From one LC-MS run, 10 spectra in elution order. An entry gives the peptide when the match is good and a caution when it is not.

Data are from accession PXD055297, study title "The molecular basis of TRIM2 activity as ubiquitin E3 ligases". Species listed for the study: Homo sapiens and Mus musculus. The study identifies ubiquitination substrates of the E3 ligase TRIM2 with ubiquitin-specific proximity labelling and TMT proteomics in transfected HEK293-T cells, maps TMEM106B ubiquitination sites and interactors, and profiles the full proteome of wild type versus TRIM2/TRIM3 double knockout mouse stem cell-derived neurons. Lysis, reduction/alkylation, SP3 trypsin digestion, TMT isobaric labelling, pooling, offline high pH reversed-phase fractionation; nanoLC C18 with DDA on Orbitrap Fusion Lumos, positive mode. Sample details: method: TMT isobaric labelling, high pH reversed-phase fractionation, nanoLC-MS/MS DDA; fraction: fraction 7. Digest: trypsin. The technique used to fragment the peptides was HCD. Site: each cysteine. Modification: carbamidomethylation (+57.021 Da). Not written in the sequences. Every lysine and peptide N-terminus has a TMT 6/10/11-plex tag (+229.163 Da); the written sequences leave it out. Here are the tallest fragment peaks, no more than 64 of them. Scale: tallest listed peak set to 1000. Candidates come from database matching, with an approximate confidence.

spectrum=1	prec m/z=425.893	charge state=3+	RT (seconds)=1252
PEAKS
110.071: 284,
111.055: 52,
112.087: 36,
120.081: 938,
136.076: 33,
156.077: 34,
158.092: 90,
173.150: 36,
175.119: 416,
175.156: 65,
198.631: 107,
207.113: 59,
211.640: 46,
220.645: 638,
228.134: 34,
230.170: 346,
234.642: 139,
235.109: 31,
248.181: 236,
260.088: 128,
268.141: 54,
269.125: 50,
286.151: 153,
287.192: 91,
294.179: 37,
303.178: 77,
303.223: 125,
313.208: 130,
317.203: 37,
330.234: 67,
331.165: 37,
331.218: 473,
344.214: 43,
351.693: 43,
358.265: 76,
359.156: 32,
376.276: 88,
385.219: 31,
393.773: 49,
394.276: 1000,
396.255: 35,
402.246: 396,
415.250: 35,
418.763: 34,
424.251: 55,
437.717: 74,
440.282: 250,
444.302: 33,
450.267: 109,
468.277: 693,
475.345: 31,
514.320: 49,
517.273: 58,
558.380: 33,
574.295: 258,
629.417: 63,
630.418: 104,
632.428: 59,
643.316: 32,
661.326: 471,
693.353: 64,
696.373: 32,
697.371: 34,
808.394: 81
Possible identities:
1. THFSGDVQR | confident
Formula: C52[13C]4H87N16[15N]O17
Identified fragments:
- imm H, 110.071
- imm R-NH3, 112.087
- imm F, 120.081
- y1-NH3, 158.092
- y1, 175.119
- int. FS-CO, 207.113
- int. VQ, 228.134
- intact tag, 230.170
- b2^2, 234.642
- int. FS, 235.109
- int. SGD, 260.088
- y2-NH3, 286.151
- y2, 303.178
- a1, 303.223
- y6^2, 331.165
- b1, 331.218
- b4^2, 351.693
- int. SGDV, 359.156
- y3-NH3, 385.219
- y3, 402.246
- b6^2, 437.717
- a2, 440.282
- b2-H2O, 450.267
- b2, 468.277
- y4, 517.273
- y5, 574.295
- y6-H2O, 643.316
- y6, 661.326
- y7, 808.394

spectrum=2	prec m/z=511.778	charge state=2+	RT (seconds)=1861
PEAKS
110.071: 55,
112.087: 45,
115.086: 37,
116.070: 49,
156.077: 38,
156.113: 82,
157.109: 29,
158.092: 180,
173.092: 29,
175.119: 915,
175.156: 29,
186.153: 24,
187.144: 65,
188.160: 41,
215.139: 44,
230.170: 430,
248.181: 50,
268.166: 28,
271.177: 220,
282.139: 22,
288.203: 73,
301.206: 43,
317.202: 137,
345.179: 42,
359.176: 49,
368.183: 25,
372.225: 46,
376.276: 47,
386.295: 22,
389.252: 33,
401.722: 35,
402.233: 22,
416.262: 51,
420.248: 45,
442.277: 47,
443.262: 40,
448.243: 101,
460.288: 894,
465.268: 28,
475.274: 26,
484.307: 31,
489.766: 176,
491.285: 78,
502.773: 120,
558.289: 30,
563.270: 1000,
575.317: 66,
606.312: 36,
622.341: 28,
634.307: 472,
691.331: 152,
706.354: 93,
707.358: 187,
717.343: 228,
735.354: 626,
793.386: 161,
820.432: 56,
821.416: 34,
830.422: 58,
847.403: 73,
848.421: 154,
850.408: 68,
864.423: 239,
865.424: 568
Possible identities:
1. SMDATLR | confident
Formula: C39[13C]4H76N11[15N]O14S
Identified fragments:
- imm R-NH3, 112.087
- y1-H2O, 157.109
- y1-NH3, 158.092
- int. AT, 173.092
- y1, 175.119
- int. TL-CO, 187.144
- int. TL, 215.139
- intact tag, 230.170
- y2-NH3, 271.177
- y2, 288.203
- b1, 317.202
- y3-NH3, 372.225
- y3, 389.252
- a2, 420.248
- y4-H2O, 442.277
- y4-NH3, 443.262
- b2, 448.243
- y4, 460.288
- precursor-H2O^2, 502.773
- y5-NH3, 558.289
- b3, 563.270
- y5, 575.317
- a4, 606.312
- b4, 634.307
- y6, 706.354
- a5, 707.358
- b5-H2O, 717.343
- b5, 735.354
- b6-H2O, 830.422

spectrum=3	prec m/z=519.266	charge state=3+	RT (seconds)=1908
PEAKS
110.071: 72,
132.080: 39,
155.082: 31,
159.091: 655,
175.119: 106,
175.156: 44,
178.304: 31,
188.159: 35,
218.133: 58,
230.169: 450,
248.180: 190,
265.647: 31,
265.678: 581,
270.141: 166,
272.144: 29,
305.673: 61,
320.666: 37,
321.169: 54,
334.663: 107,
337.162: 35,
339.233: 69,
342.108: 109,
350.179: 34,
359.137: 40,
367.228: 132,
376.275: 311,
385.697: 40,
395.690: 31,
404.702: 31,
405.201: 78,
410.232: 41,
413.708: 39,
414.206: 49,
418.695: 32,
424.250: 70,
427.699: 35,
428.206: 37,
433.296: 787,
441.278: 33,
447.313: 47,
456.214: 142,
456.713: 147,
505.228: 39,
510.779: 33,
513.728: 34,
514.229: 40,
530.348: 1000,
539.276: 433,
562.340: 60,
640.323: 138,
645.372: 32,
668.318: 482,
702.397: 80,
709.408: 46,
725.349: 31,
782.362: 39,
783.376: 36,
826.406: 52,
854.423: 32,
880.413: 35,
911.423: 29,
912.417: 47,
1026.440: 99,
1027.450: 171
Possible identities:
1. HGDEWGDPGK | confident
Formula: C63[13C]8H104N16[15N]2O21
Identified fragments:
- imm H, 110.071
- int. PG, 155.082
- imm W, 159.091
- intact tag, 230.169
- y3^2, 265.678
- b3^2, 270.141
- b4^2, 334.663
- a1, 339.233
- int. WGD, 359.137
- b1, 367.228
- y1, 376.275
- b5-H2O^2, 418.695
- b2, 424.250
- b5^2, 427.699
- y2, 433.296
- b6^2, 456.214
- b6^2 13C, 456.713
- b7^2, 513.728
- b7^2 13C, 514.229
- y3, 530.348
- b3, 539.276
- a4, 640.323
- y4, 645.372
- b4, 668.318
- y5, 702.397
- b6, 911.423
- b7, 1026.440

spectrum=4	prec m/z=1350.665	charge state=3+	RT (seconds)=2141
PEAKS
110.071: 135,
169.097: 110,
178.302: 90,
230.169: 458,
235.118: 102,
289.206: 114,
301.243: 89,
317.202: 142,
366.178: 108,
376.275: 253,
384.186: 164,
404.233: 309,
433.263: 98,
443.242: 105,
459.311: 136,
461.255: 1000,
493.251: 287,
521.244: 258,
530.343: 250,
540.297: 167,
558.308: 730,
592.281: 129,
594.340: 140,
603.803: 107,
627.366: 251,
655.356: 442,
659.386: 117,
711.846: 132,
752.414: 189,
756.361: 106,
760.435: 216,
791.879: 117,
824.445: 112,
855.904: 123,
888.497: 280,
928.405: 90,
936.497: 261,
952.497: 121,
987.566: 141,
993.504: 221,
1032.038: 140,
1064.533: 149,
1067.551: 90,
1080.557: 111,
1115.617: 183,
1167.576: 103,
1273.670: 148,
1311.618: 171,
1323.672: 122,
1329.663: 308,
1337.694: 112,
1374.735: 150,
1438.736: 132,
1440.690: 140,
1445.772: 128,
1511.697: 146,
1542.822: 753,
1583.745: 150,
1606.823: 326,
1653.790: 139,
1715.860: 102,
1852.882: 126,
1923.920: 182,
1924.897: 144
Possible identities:
1. SSGPPPPSGSSGSEAAAGAAAPASQHPATGTGAVQTEAM(ox)K | confident
Formula: C163[13C]8H275N47[15N]2O62S
Identified fragments:
- imm H, 110.071
- int. AP, 169.097
- intact tag, 230.169
- int. HP, 235.118
- a1, 289.206
- b1, 317.202
- y1, 376.275
- int. PASQ, 384.186
- b2, 404.233
- a3, 433.263
- b3-H2O, 443.242
- y2-CH4SO, 459.311
- b3, 461.255
- int. PASQH, 521.244
- b4-H2O, 540.297
- b4, 558.308
- y3, 594.340
- a5, 627.366
- b5, 655.356
- b6, 752.414
- y5-CH4SO, 760.435
- y5, 824.445
- y6-CH4SO, 888.497
- b8, 936.497
- y6, 952.497
- y7-CH4SO, 987.566
- b10, 1080.557
- y9-CH4SO, 1115.617
- b11, 1167.576
- b13, 1311.618
- y11, 1337.694
- y12-CH4SO, 1374.735
- y12, 1438.736
- b14, 1440.690
- y13-CH4SO, 1445.772
- b15, 1511.697
- y14-CH4SO, 1542.822
- y14, 1606.823
- b17, 1653.790
- b20, 1852.882
- b21, 1923.920

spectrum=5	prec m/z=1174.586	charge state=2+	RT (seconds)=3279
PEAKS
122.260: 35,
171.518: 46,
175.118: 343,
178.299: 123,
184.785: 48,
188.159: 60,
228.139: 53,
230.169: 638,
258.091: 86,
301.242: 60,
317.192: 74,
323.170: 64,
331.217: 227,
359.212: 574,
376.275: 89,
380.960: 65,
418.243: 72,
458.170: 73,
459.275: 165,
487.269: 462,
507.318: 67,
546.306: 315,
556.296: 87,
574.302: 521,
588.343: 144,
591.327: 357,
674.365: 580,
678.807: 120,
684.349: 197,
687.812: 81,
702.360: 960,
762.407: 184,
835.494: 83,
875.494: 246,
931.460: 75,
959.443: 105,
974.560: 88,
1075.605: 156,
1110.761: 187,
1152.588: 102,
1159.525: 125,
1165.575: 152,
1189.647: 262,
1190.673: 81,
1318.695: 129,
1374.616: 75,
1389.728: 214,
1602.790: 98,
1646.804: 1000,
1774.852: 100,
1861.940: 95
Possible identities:
1. EQSQPCAENTVLSSGLTAAR | confident
Formula: C93[13C]4H163N28[15N]O36S
Identified fragments:
- y1, 175.118
- intact tag, 230.169
- int. PC, 258.091
- y3, 317.192
- a1, 331.217
- b1, 359.212
- y4, 418.243
- int. PCAE, 458.170
- a2, 459.275
- b2, 487.269
- a3, 546.306
- b3-H2O, 556.296
- b3, 574.302
- y6, 588.343
- a4, 674.365
- b4-H2O, 684.349
- b4, 702.360
- y8, 762.407
- y9, 875.494
- y18^2, 931.460
- b6, 959.443
- y10, 974.560
- y11, 1075.605
- b8, 1159.525
- precursor-H2O^2, 1165.575
- y12, 1189.647
- y13, 1318.695
- b10, 1374.616
- y14, 1389.728
- y16, 1646.804
- y17, 1774.852

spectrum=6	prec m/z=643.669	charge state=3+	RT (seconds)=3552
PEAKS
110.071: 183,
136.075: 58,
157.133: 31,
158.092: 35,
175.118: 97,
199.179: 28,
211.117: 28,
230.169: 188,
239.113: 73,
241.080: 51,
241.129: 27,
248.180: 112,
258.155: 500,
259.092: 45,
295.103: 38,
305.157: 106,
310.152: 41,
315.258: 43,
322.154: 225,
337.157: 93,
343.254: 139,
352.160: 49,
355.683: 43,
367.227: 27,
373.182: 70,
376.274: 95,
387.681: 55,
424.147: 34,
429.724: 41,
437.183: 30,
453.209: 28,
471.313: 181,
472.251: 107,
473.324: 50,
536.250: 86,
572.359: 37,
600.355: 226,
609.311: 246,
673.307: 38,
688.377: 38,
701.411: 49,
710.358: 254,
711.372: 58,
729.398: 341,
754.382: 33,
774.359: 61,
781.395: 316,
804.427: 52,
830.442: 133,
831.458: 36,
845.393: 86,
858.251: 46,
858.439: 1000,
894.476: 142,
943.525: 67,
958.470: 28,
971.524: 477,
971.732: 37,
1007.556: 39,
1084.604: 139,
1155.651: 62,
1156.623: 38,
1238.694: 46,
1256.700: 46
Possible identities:
1. LQEEELLATHVDM(ox)R | confident
Formula: C79[13C]4H138N21[15N]O28S
Identified fragments:
- imm H, 110.071
- y1-NH3, 158.092
- y1, 175.118
- int. TH-CO, 211.117
- intact tag, 230.169
- int. TH, 239.113
- int. EE-H2O, 241.080
- y2-CH4SO, 258.155
- int. EE, 259.092
- y5-CH4SO^2, 305.157
- int. ATH, 310.152
- a1, 315.258
- y2, 322.154
- y5^2, 337.157
- b1, 343.254
- int. HVD, 352.160
- y6-CH4SO^2, 355.683
- y3-CH4SO, 373.182
- y6^2, 387.681
- y3, 437.183
- int. THVD, 453.209
- b2, 471.313
- y4-CH4SO, 472.251
- y4, 536.250
- a3, 572.359
- b3, 600.355
- y5-CH4SO, 609.311
- y5, 673.307
- b10-H2O^2, 688.377
- y6-CH4SO, 710.358
- b4, 729.398
- y6, 774.359
- y7-CH4SO, 781.395
- b12^2, 804.427
- a5, 830.442
- y7, 845.393
- b5, 858.439
- y8-CH4SO, 894.476
- a6, 943.525
- y8, 958.470
- b6, 971.524
- y9-CH4SO, 1007.556
- b7, 1084.604
- b8, 1155.651
- b9-H2O, 1238.694
- b9, 1256.700

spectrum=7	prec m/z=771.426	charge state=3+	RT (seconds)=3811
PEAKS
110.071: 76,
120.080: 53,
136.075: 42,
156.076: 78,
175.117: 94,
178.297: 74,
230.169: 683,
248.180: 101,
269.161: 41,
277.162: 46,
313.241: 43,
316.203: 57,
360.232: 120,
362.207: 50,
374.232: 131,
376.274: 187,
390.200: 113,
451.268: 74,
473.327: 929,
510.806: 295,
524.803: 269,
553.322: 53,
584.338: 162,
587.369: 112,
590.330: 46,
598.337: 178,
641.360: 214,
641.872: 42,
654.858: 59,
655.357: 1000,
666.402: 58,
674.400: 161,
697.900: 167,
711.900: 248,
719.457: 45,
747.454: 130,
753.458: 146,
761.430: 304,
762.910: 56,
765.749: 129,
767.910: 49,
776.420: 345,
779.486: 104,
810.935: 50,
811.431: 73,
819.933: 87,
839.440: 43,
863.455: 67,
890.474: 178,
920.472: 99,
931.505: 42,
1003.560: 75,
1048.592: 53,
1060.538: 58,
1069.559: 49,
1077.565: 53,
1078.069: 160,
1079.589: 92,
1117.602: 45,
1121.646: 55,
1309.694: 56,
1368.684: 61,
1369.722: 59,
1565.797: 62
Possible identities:
1. CKPGFFNLESSNPK | confident
Formula: C96[13C]12H169N22[15N]3O28S
Identified fragments:
- imm F, 120.080
- intact tag, 230.169
- a1, 362.207
- b2^2, 374.232
- y1, 376.274
- b1, 390.200
- b4^2, 451.268
- y2, 473.327
- b5^2, 524.803
- y3, 587.369
- b6^2, 598.337
- b7^2, 655.357
- y4, 674.400
- b8^2, 711.900
- a2, 719.457
- b2, 747.454
- y5, 761.430
- precursor-NH3^3, 765.749
- b9-NH3^2, 767.910
- b9^2, 776.420
- b10-H2O^2, 810.935
- b10-NH3^2, 811.431
- b10^2, 819.933
- b11^2, 863.455
- y6, 890.474
- b12^2, 920.472
- y7, 1003.560
- b5, 1048.592
- y8, 1117.602
- b7, 1309.694
- y12, 1565.797

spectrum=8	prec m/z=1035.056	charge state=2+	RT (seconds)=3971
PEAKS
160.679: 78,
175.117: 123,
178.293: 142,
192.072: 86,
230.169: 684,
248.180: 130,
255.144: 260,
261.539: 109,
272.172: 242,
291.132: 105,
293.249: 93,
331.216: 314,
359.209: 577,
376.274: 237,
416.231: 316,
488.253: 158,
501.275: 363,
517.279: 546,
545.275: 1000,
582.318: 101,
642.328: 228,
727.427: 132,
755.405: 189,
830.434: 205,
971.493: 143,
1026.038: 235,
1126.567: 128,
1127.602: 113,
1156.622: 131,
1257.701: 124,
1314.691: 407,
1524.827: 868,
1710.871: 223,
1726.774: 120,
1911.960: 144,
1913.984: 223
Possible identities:
1. EGEPIGTNVISIEAASPR | confident
Formula: C86[13C]4H150N23[15N]O31
Identified fragments:
- y1, 175.117
- intact tag, 230.169
- y2-NH3, 255.144
- y2, 272.172
- a1, 331.216
- b1, 359.209
- b2, 416.231
- y5, 501.275
- a3, 517.279
- b3, 545.275
- int. PIGTNV, 582.318
- b4, 642.328
- b5, 755.405
- y8, 830.434
- precursor-H2O^2, 1026.038
- b9, 1126.567
- y11, 1156.622
- y13, 1314.691
- y15, 1524.827
- y17, 1710.871

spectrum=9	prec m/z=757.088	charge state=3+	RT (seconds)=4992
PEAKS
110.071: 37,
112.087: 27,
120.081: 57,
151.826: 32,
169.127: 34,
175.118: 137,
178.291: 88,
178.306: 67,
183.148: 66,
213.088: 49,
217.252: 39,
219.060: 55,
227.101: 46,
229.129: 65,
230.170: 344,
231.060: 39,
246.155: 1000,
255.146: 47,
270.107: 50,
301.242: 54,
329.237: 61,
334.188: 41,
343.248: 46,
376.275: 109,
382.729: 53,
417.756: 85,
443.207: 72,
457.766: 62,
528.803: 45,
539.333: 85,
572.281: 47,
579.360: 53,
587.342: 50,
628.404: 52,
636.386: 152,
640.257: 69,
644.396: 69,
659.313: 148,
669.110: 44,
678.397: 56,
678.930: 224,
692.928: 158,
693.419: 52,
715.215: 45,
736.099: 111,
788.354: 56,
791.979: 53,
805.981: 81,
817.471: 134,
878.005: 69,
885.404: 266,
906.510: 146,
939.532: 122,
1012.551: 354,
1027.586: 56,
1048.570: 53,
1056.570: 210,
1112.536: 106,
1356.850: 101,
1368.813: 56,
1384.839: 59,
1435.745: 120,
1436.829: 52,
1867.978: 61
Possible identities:
1. FTSLRPLLGGIPESGGPDAR | confident
Formula: C98[13C]4H166N27[15N]O30
Identified fragments:
- imm R-NH3, 112.087
- imm F, 120.081
- y1, 175.118
- int. PD, 213.088
- int. PE, 227.101
- y2-NH3, 229.129
- intact tag, 230.170
- y2, 246.155
- int. GPD, 270.107
- b5^2, 417.756
- y9^2, 443.207
- b6-NH3^2, 457.766
- y6, 572.281
- b8^2, 579.360
- b10^2, 636.386
- y7, 659.313
- b4, 678.397
- b11^2, 692.928
- y8, 788.354
- b13^2, 805.981
- b5-NH3, 817.471
- b15^2, 878.005
- y9, 885.404
- b16^2, 906.510
- b18^2, 1012.551
- y12, 1112.536
- a11, 1356.850
- b11, 1384.839
- y15, 1435.745

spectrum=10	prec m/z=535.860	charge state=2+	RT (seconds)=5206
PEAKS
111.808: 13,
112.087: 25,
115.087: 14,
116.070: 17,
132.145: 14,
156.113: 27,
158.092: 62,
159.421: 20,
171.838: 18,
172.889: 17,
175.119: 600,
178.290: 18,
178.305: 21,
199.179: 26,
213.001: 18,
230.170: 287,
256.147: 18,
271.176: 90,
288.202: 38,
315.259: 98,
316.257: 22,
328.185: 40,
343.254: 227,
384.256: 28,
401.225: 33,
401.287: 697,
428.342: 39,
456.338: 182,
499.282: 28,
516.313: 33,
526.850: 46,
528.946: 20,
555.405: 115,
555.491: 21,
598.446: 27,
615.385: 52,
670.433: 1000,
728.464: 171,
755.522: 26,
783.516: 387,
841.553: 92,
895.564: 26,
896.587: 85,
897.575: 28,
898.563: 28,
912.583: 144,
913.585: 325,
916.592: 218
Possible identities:
1. LLVDLIR | unlikely
2. ILVDLLR | unlikely
3. LLVDLLR | unlikely
4. LIVDLLR | unlikely
Leucine and isoleucine cannot be told apart here.
Identified fragments (best match):
- imm R-NH3, 112.087
- y1-NH3, 158.092
- y1, 175.119
- intact tag, 230.170
- y2-NH3, 271.176
- y2, 288.202
- a1, 315.259
- int. LVD, 328.185
- b1, 343.254
- y3-NH3, 384.256
- y3, 401.287
- a2, 428.342
- b2, 456.338
- y4-NH3, 499.282
- y4, 516.313
- precursor-H2O^2, 526.850
- b3, 555.405
- y5, 615.385
- b4, 670.433
- y6, 728.464
- a5, 755.522
- b5, 783.516